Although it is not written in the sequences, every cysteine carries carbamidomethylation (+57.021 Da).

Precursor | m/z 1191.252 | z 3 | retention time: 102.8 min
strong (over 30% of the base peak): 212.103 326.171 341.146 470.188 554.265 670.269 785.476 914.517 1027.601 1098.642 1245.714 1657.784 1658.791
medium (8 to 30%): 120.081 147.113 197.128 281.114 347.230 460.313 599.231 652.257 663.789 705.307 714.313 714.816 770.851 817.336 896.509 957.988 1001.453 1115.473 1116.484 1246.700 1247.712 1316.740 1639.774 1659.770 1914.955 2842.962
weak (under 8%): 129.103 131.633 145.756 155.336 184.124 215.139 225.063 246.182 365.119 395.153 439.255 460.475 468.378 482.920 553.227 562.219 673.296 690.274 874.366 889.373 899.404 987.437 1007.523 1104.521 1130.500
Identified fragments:
y1 +K: 147.11
y2 +V: 246.18
y3 +T: 347.23
y4 +I: 460.31
y7 +PID: 785.48
y8 +E: 914.52
y9 +L: 1027.60
y10 +A: 1098.64
y11 +F: 1245.71
y12 +A: 1316.74
y17: 1914.96
y17 2+: 957.99
y18 2+ +V: 1007.52
b2 +PV: 197.13
b3 +E: 326.17
b5 +PM: 554.27
b8 +PTM(ox): 899.40
b10 +TD: 1115.47
b15: 1657.78
y1-H2O: 129.10
y8-H2O: 896.51
b15-H2O: 1639.77
int. PN: 212.10
int. TL: 215.14
int. PNE: 341.15
int. PIDI: 439.26
int. PNEE: 470.19
int. PTM(ox)TD: 562.22
int. PNEEE: 599.23
int. PNEEEA: 670.27
int. PTM(ox)TDQ: 690.27
F immonium: 120.08
b10 isotope: 1116.48
b15 isotope: 1658.79
Proposed sequence: PVEPMPTM(ox)TDQTTLVPNEEEAFALEPIDITVK
Confidence: 0.98
Other candidates: none
Chemical formula: C157H251N35O55S2; Calculated monoisotopic mass: 3570.7361 Da; Share of listed intensity explained: 77%; Backbone bonds with an ion: 17 of 31; Protein: Double-strand-break repair protein rad21 homolog (RAD21, O60216); Observed mass: 3570.734 Da

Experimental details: Biological source: Homo sapiens. Experimental condition: method: Q Exactive. Fragmentation method: HCD.